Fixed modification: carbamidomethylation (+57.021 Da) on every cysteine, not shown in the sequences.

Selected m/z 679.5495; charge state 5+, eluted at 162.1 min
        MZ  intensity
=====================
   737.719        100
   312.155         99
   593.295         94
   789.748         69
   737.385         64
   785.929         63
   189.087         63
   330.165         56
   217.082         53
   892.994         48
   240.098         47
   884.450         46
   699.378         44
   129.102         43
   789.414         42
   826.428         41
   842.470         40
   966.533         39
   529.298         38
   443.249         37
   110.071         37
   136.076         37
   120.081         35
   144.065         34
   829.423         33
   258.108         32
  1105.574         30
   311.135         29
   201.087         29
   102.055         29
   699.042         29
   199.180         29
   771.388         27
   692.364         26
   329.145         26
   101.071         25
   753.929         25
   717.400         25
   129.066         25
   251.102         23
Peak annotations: 593.295 [y5+], 692.364 [y6+], 829.423 [y7+], 717.400 [y13++], 785.929 [y14++], 842.470 [y15++], 892.994 [y16++], 966.533 [y17++], 699.042 [y18+++], 1105.574 [y19++], 737.385 [y19+++], 789.414 [y21+++], 217.082 [b2+], 330.165 [b3+], 443.249 [b4+], 771.388 [b7+], 129.102 [y1-H2O+], 529.298 [y5-CH4SO+], 753.929 [y14-CH4SO++], 312.155 [b3-H2O+], 189.087 [a2+], 129.066 [int AG], 201.087 [int AE], 240.098 [int EQ-H2O], 258.108 [int EQ], 311.135 [int EQA-H2O], 329.145 [int EQA], 101.071 [immonium Q], 102.055 [immonium E], 110.071 [immonium H], 120.081 [immonium F], 136.076 [immonium Y], 699.378 [y18+++ isotope], 737.719 [y19+++ isotope], 789.748 [y21+++ isotope]
Top candidate: DTLIEQAEQGVDYFTIHAGLLLHHVPM[Oxidation]TTK, 99%
Mods: oxidation on M27
Molecular formula: C152H237N39O47S
Monoisotopic mass: 3392.7075 Da
Measured neutral mass: 3392.711 Da
Order not fixed by the main ion series: D1-T2, E5-A7, E8-Q9, G10-V11, A18-H23, P26-K30

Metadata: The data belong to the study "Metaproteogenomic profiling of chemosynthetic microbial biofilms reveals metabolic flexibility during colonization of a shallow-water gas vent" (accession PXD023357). Conditions of this sample: organism: microbial mat metagenome (Epsilon- and Gammaproteobacteria); material: filamentous microbial biofilm; setting: shallow-water marine gas vent, about 3 m depth; extract: total protein, Laemmli buffer and urea, in-gel trypsin digest; method: label-free nanoLC-MS/MS, C18, Q Exactive HF, data-dependent acquisition. Proteolysis: trypsin.